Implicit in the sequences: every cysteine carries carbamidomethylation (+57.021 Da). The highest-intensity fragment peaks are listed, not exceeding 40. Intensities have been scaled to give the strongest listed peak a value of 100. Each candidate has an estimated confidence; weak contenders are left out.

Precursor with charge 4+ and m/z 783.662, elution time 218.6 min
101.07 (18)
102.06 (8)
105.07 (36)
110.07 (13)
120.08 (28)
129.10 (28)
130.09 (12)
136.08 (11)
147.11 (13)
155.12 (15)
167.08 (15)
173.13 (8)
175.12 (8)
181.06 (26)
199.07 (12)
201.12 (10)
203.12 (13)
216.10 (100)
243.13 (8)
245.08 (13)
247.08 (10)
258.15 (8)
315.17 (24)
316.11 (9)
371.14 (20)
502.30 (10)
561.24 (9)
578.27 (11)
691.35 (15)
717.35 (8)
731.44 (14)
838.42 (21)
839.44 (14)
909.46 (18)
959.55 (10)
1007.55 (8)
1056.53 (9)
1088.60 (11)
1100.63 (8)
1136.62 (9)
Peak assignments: 101.07 = immonium Q | 102.06 = immonium E | 129.10 = y1-H2O+ | 130.09 = y1-NH3+ | 147.11 = y1+ | 199.07 = b2-NH3+ | 216.10 = b2+ | 258.15 = y2-NH3+ | 315.17 = b3+ | 316.11 = DEA internal | 502.30 = y4+ | 561.24 = b5+ | 731.44 = y6+ | 959.55 = y8+ | 1088.60 = y9+
Ranked matches:
#1 SQVMDEATALQLREGLTSIEEVTKNLQK (confidence 0.90)
Molecular formula: C132H227N37O48S
Calculated monoisotopic mass: 3130.6180 Da
Explained intensity: 44%
Backbone bonds with an ion: 8 of 27
Protein match: Plectin (PLEC, Q15149)
Location: 4037-4064
Precursor neutral mass: 3130.619 Da

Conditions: Sample species: Homo sapiens. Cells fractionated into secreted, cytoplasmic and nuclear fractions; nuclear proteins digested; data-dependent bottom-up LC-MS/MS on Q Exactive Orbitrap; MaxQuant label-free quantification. Sample details: material: primary fibroblasts; treatment: untreated control; extract: nuclear protein fraction; method: LC-MS/MS Q Exactive, data-dependent, label-free. The proteins had been digested by trypsin. Fragmentation mode: HCD.